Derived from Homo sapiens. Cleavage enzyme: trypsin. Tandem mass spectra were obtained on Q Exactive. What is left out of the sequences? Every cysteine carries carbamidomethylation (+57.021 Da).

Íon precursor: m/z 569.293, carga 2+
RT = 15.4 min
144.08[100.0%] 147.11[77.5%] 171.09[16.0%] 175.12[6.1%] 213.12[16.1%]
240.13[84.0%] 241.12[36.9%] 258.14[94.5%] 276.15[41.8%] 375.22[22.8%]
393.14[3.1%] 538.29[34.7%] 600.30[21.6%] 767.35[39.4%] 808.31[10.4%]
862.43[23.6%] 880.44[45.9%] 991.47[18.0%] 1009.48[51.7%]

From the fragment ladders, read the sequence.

The precursor has m/z 569.293 and charge 2+, which gives a neutral mass of 1136.571 Da.

For the y series, read from the C-terminus and start from water plus a proton (19.018):
y1 147.11: +128.09 = K
y2 276.15: +129.04 = E
y3 375.22: +99.07 = V
y4 538.29: +163.07 = Y
y6 767.35: +229.06 = a gap consistent with D + N
y7 880.44: +113.09 = L/I
y8 1009.48: +129.04 = maybe E
Mass difference, last y ion to MH+: 128.10 = K

b series, reading in from the N-terminus, initial value a proton (1.007):
b2 258.14: +257.13 = a gap consistent with A + W, or E + K, or R + T
b? 600.30: +342.16 = a gap, left open
b? 862.43: +262.13 = a gap consistent with V + Y
b? 991.47: +129.04 = E
Subtract the last b ion from the whole peptide (MH+, less water): 128.10 = K

Sequence with mass gaps: K[129.04 Da]L[229.06 Da]YVEK. L = Leu or Ile.

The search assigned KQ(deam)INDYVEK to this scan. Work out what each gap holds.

Q(deam) accounts for the 129.04 gap (calc. 129.043).
ND accounts for the 229.06 gap (calc. 229.070).
Calculated mass 1136.571 Da; observed 1136.571 Da.

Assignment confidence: 99%
Identified fragments: 258.14 is b2, 240.13 is b2-H2O, 147.11 is y1, 1009.48 is y8, 880.44 is y7, 276.15 is y2, 767.35 is y6, 241.12 is b2-NH3, 538.29 is y4, 862.43 is b7, 375.22 is y3, 600.30 is b5, 991.47 is b8, 393.14 is int NDY